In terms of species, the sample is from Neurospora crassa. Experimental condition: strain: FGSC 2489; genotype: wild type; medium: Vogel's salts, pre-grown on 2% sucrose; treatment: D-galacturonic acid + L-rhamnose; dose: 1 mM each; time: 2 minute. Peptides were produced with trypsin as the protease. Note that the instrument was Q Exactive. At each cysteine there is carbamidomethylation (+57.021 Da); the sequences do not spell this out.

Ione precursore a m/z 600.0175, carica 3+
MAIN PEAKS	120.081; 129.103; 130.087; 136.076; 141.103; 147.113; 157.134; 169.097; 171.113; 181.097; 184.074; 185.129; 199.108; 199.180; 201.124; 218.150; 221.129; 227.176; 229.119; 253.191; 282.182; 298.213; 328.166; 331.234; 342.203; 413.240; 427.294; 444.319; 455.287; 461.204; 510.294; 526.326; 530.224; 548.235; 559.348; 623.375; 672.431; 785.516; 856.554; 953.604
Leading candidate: IALPTFDSPALIDLIAK (confidence 0.99)
Modified residues: none
Monoisotopic mass: 1797.0288 Da
Taxon: Neurospora crassa
Measured neutral mass: 1797.031 Da
Peak identities: imm. F = 120.081 | y1-H2O = 129.103 | y1-NH3 = 130.087 | int(PA-CO) = 141.103 | y1 = 147.113 | a2 = 157.134 | int(PA) = 169.097 | int(PT-CO) = 171.113 | int(PT-H2O) = 181.097 | b2 = 185.129 | int(PT) = 199.108 | int(LI-CO) = 199.180 | y2-NH3 = 201.124 | y2 = 218.150 | int(LI) = 227.176 | int(ID) = 229.119 | int(ALP) = 282.182 | b3 = 298.213 | y3 = 331.234 | int(LID) = 342.203 | int(ALID) = 413.240 | y4-NH3 = 427.294 | y4 = 444.319 | int(LIDL) = 455.287 | int(PTFD) = 461.204 | int(PALID) = 510.294 | int(PTFDS) = 548.235 | y5 = 559.348 | int(PALIDL) = 623.375 | y6 = 672.431 | y7 = 785.516 | y8 = 856.554 | y9 = 953.604